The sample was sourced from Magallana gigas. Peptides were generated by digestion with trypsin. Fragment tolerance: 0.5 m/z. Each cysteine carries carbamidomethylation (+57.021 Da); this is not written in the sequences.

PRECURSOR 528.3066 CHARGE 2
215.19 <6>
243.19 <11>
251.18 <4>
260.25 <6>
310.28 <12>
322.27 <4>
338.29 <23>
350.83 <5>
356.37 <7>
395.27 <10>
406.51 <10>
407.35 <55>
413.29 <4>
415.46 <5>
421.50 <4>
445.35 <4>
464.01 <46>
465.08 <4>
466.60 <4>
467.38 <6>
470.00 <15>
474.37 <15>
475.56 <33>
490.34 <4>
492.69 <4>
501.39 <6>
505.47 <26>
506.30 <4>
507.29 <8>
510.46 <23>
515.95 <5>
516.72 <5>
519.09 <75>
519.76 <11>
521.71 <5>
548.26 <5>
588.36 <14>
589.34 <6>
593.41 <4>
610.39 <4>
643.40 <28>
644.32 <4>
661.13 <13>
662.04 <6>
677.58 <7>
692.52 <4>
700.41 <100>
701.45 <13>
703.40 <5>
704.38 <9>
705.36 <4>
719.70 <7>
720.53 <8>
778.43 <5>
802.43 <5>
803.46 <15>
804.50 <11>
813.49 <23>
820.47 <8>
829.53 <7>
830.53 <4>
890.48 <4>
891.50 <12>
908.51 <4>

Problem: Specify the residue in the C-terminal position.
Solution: Lysine, written K.

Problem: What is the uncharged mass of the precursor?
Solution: The m/z less the proton mass (1.00728), all multiplied by 2, is 1054.599 Da.

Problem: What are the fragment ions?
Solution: y2 = 260.25; y4 = 445.35; y6 = 643.40; y6²⁺ = 322.27; y7 = 700.41; y8 = 813.49; y8²⁺ = 407.35; y9²⁺ = 464.01; b2 = 243.19; b3 = 356.37; b4 = 413.29; y9-H2O = 908.51; b3-H2O = 338.29; b4-H2O = 395.27; b6-H2O = 593.41; b8-H2O = 778.43; b9-H2O = 891.50; a2 = 215.19; parent-H2O²⁺ = 519.09; y6 isotope = 644.32; y7 isotope = 701.45

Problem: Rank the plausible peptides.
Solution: ELIGPTNALK - 99%

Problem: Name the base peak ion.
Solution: Peak m/z 700.41 -> y7: the last 7 residues (GPTNALK), charge 1+.